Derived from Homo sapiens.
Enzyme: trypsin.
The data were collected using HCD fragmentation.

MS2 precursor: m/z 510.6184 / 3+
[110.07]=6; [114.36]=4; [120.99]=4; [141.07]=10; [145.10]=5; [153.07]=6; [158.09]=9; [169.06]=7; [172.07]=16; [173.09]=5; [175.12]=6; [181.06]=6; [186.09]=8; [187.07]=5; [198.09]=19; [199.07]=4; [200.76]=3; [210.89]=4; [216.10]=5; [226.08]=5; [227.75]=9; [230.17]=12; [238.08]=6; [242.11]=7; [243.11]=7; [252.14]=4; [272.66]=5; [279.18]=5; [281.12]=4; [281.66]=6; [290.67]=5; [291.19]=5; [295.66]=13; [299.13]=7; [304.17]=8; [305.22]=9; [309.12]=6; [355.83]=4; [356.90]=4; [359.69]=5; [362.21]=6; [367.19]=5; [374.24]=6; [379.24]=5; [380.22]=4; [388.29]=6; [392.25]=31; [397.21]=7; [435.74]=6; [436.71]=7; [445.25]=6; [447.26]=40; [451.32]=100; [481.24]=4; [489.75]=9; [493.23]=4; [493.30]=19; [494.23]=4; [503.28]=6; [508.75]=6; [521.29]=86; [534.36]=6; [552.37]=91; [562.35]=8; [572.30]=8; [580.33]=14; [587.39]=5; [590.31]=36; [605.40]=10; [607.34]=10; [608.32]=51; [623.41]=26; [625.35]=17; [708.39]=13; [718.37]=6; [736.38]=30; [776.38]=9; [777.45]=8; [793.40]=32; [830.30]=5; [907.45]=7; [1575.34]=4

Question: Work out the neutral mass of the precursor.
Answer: Neutral mass = 3 × (m/z − 1.00728) = 1528.833 Da.

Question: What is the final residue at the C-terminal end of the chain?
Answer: Lysine [K].

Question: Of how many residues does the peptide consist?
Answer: Residues: 9.

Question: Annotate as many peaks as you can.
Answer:
ion	m/z
y1+	451.32
y2+	552.37
b2+	521.29
b3+	608.32
b3-H2O+	590.31
b5+	793.40
b1+	392.25
b4+	736.38
y3+	623.41
a2+	493.30
internal SQ-H2O	198.09
internal GN	172.07
a3+	580.33
a4+	708.39
y3-H2O+	605.40
internal QG-CO	158.09
intact tag	305.22
b5-NH3+	776.38
internal QG	186.09
y5-NH3+	777.45
b6+	907.45
internal GNA	243.11
b4-H2O+	718.37
y2-H2O+	534.36
b2-H2O+	503.28
internal AT-CO	145.10
internal AT	173.09
internal SQ	216.10

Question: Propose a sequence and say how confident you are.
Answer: [+304.2071]-SESQGNATK[+304.2071], probability 0.99

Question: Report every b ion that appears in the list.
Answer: b1, b2, b3, b4, b5 and b6.